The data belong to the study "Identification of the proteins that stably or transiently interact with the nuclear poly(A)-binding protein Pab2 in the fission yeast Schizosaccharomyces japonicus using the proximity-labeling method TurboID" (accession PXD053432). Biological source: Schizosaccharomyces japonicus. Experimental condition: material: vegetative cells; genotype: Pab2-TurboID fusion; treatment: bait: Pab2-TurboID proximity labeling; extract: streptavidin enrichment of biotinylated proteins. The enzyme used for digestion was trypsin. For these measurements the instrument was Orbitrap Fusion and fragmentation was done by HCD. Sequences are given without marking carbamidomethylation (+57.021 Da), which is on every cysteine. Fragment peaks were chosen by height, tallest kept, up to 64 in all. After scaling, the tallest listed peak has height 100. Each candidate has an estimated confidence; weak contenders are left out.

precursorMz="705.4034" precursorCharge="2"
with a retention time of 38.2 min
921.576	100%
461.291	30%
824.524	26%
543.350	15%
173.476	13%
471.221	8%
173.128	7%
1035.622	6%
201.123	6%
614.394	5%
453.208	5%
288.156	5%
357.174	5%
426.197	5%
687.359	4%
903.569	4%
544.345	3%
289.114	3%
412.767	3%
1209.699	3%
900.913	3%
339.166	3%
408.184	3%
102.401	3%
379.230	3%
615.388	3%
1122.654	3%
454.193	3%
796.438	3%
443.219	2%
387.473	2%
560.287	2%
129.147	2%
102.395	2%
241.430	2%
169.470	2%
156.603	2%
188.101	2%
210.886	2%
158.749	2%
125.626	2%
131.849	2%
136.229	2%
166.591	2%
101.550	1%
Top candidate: SLSSNPPLAPVSIK, 0.99
Modifications: none; Precursor mass error: -0.2 ppm; Bonds covered: 7 of 13; Organism: Schizosaccharomyces japonicus; Neutral mass: 1408.792 Da; Residues the ladder does not order: S1-L2, P7-L8, P10-K14
Peak labels: a2 (173.128) | b2 (201.123) | b3 (288.156) | internal-SSN (289.114) | b4-H2O (357.174) | y8²⁺ (412.767) | y9²⁺ (461.291) | b5-H2O (471.221) | y5 (543.350) | y6 (614.394) | y8 (824.524) | y9-H2O (903.569) | y9 (921.576) | y10 (1035.622) | y11 (1122.654) | y12 (1209.699)